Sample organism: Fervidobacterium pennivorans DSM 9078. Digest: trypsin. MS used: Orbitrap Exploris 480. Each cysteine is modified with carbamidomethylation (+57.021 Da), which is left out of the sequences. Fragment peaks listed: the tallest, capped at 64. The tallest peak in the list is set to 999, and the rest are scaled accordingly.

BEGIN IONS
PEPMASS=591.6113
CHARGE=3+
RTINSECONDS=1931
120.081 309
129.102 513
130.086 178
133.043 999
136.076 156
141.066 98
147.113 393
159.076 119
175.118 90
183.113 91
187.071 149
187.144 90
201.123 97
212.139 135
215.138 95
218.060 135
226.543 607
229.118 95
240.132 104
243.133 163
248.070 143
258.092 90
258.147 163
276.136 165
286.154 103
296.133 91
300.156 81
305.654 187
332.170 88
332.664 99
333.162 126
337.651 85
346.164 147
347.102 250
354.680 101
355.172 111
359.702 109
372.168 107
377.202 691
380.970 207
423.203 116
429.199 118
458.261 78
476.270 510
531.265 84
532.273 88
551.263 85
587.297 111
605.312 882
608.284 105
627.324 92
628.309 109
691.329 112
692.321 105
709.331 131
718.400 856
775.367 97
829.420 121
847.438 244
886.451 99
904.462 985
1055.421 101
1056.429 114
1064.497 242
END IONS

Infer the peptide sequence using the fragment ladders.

Converting the precursor at m/z 591.6113 (3+) to neutral mass gives 1771.812 Da.

Series: y; read from: C-terminus; start: water plus a proton (19.018):
y1 147.113: +128.095 = K
y3 377.202: +230.089 = a gap that fits E + T, or M + V (order open)
y4 476.270: +99.068 = V
y5 605.312: +129.042 = E
y6 718.400: +113.088 = L/I
y7 847.438: +129.038 = E
y8 904.462: +57.024 = G
y9 1064.497: +160.035 = C(+57.02)
Last y -> MH+ (whole peptide): 708.32 = a gap that this step does not resolve

b fragments, read from the N-terminus, starting with one proton (1.007):
b2 276.136: +275.129 = a gap that fits F + Q, or K + M(+15.99) (order open)
b3 423.203: +147.067 = F
b4 551.263: +128.060 = Q
b5 608.284: +57.021 = G
b6 709.331: +101.047 = T
b ion 1055.421: +346.090 = a gap that fits C(+57.02) + W (order open)

Reading, N- to C-terminus: <275.129>FQGTCGELEV<230.089>K (unresolved stretches are given as masses). Each L may be isoleucine.

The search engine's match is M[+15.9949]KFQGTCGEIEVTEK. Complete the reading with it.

M[+15.9949]K weighs 275.130, for the gap of 275.129.
TE weighs 230.090, for the gap of 230.089.
The whole peptide comes to 1771.812 Da, against 1771.812 measured.

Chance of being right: 99%
Fragment matches: 133.04 immonium C(cam), 904.46 y8, 605.31 y5, 718.40 y6, 377.20 y3, 129.10 y1-H2O, 476.27 y4, 147.11 y1, 120.08 immonium F, 347.10 int(CGE), 847.44 y7, 1064.50 y9, 130.09 y1-NH3, 276.14 b2, 258.15 y2-H2O, 243.13 int(EI), 187.07 int(GE), 346.16 b6-H2O^2+, 218.06 int(CG), 212.14 b2-CH4SO, 709.33 b6, 829.42 y7-H2O, 159.08 int(GT), 429.20 int(GEIE), 423.20 b3, 1056.43 b9 isotope, 691.33 b6-H2O, 587.30 y5-H2O, 355.17 b6^2+, 359.70 y6^2+, 608.28 b5, 1055.42 b9, 886.45 y8-H2O, 141.07 int(GT-H2O), 201.12 int(VT), 215.14 int(EI-CO), 229.12 int(EV), 183.11 int(VT-H2O), 296.13 b5-NH3^2+, 551.26 b4, 300.16 int(GEI), 458.26 y4-H2O